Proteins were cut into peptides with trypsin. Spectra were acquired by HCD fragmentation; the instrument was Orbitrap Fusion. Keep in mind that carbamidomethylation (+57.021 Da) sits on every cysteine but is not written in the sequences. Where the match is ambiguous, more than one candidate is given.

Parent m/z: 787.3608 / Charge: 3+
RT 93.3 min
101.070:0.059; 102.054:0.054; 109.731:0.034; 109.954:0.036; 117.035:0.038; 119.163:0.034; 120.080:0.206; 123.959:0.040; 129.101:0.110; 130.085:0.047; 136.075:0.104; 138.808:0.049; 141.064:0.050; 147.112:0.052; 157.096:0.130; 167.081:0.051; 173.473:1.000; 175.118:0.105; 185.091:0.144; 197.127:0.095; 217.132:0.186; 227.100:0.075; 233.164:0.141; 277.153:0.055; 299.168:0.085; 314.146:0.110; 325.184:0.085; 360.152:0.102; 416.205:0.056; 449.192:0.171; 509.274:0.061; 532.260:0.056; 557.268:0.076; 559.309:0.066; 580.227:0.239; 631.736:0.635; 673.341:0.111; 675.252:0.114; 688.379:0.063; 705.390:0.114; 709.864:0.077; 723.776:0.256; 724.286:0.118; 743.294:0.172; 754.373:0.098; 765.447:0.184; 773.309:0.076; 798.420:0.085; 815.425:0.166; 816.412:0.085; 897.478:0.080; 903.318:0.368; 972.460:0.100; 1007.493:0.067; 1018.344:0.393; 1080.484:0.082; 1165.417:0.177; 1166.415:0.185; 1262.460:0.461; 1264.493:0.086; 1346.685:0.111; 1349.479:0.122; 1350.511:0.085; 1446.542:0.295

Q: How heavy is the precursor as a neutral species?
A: Computed: 2359.061 Da. Method: (m/z − 1.00728) × 3.

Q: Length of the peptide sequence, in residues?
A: The peptide is 20 residues long.

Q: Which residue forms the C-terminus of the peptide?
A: R (arginine).

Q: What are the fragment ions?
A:
- imm. Q, 101.070
- imm. F, 120.080
- imm. Y, 136.075
- int(PS-CO), 157.096
- int(PS-H2O), 167.081
- y1, 175.118
- int(PS), 185.091
- int(VP), 197.127
- a2, 233.164
- int(NAL), 299.168
- int(QNA), 314.146
- int(GAVP), 325.184
- int(PFD), 360.152
- y3, 449.192
- b5-NH3, 557.268
- y4, 580.227
- y9(2+), 631.736
- y10(2+), 675.252
- y11(2+), 723.776
- y5, 743.294
- y12(2+), 773.309
- b8, 815.425
- b9-NH3, 897.478
- y6, 903.318
- y7, 1018.344
- y8, 1165.417
- y8+i, 1166.415
- y9, 1262.460
- y10, 1349.479
- y11, 1446.542

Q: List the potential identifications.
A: FLQNALGAVPSPFDCYMCNR - very high, 99%